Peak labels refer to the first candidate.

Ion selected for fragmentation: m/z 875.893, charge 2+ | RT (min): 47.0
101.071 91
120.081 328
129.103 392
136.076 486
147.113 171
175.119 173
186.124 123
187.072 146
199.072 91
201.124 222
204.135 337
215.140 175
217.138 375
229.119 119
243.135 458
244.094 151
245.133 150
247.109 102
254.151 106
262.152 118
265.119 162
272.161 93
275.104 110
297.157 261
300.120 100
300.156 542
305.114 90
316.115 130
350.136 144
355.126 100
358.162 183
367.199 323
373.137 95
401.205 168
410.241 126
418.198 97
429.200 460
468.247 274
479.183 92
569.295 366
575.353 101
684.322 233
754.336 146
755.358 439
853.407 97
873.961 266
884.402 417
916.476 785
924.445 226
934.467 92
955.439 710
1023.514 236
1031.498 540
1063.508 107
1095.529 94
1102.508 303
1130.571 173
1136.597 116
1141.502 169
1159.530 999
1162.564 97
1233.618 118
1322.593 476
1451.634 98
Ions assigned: no assignments
Candidates, best first: no peptide assigned
Precursor neutral mass: 1749.771 Da

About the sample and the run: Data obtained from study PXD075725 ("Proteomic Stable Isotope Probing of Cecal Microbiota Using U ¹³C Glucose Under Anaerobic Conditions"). Proteins extracted from anaerobic cultures, FASP trypsin digestion (30 kDa filters), desalted; 1 µg peptides on XSelect CSH C18 nanoLC, 90 min gradient, Orbitrap Fusion DDA, HCD MS2 at 30,000 resolution, 5 m/z isolation window. Conditions of this sample: organism: mouse cecal microbiota; treatment: 100% U-13C glucose labelling; medium: deoxygenated M9 medium with 0.3 g/L sodium thioglycolate; setting: anaerobic incubation. The protein sample was treated with trypsin for digestion. For these measurements the instrument was Orbitrap Fusion Lumos and fragmentation was done by HCD.